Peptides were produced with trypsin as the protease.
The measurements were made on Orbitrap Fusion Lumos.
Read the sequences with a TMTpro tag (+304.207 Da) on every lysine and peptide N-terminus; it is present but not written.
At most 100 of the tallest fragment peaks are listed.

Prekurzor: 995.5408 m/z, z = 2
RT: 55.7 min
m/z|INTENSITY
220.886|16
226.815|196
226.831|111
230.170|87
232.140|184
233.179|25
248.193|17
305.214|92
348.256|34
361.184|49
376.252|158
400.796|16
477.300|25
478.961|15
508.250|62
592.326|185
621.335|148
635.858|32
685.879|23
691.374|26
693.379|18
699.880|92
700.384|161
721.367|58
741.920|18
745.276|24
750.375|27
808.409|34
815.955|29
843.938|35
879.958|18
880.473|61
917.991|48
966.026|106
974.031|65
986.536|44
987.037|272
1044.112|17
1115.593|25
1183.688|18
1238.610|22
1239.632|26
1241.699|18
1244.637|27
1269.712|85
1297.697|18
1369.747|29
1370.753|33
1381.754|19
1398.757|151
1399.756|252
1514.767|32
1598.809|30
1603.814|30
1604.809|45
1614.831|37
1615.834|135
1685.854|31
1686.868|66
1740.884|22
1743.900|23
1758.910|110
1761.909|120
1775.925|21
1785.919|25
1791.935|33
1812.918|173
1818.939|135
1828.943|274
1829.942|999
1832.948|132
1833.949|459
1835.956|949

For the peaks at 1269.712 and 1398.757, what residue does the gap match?
Subtraction gives 129.045, which matches the residue mass of glutamate (E) (129.043).

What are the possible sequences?
ATDESKELFEGR
ID confidence: 0.99

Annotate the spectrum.
mz,ion
232.140,y2 +GR
361.184,y3 +E
508.250,y4 +F
621.335,y5 +L
750.375,y6 +E
1269.712,y8 +SK
1398.757,y9 +E
699.880,y9^2
1614.831,y11 +TD
376.252,b1 +A
477.300,b2 +T
592.326,b3 +D
721.367,b4 +E
808.409,b5 +S
1369.747,b7 +KE
741.920,b8^2 +L
691.374,y9-NH3^2
348.256,a1
986.536,prec-H2O^2
987.037,prec-NH3^2
305.214,tag ion
1370.753,b7 13C
1399.756,y9 13C

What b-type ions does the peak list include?
b1, b2, b3, b4, b5, b7 and b8.

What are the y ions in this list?
y2, y3, y4, y5, y6, y8, y9 and y11.